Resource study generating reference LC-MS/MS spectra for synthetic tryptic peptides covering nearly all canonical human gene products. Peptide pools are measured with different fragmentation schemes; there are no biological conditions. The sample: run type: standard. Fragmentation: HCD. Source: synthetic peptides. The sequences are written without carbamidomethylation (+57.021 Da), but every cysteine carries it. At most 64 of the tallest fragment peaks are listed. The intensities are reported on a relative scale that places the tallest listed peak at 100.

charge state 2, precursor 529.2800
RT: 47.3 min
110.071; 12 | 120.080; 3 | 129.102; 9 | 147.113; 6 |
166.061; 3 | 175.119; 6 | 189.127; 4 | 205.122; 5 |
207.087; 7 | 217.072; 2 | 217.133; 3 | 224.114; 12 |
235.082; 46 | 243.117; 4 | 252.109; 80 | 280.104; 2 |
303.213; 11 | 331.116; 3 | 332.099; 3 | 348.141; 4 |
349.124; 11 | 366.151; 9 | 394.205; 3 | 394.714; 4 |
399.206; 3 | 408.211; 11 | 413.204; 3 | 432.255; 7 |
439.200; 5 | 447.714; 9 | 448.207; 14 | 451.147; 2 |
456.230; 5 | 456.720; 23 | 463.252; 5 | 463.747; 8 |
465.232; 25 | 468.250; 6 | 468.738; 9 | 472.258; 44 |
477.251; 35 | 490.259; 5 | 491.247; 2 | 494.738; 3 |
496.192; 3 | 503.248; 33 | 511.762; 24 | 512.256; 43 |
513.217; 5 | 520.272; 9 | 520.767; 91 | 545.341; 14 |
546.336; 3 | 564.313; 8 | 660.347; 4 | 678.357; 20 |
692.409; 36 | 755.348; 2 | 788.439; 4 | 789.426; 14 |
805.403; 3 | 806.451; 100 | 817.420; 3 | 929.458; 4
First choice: NHNFLERK (99%)
Modified residues: none | Molecular formula: C46H72N16O13 | Theoretical neutral mass: 1056.5465 Da | Bonds covered: 7 of 7 | Measured neutral mass: 1056.545 Da | Residues the ladder does not order: none
Ion assignments: 806.451 -> y6; 520.767 -> p-NH3++; 252.109 -> b2; 235.082 -> b2-NH3; 472.258 -> y7++; 692.409 -> y5; 789.426 -> y6-NH3; 545.341 -> y4; 110.071 -> imm H; 224.114 -> a2; 349.124 -> b3-NH3; 303.213 -> y2; 366.151 -> b3; 447.714 -> b7-NH3++; 520.272 -> p-H2O++; 129.102 -> y1-H2O; 463.747 -> y7-NH3++; 432.255 -> y3; 147.113 -> y1; 456.230 -> b7++; 463.252 -> y7-H2O++; 513.217 -> b4; 788.439 -> y6-H2O; 348.141 -> b3-H2O; 120.080 -> imm F; 496.192 -> b4-NH3; 755.348 -> b6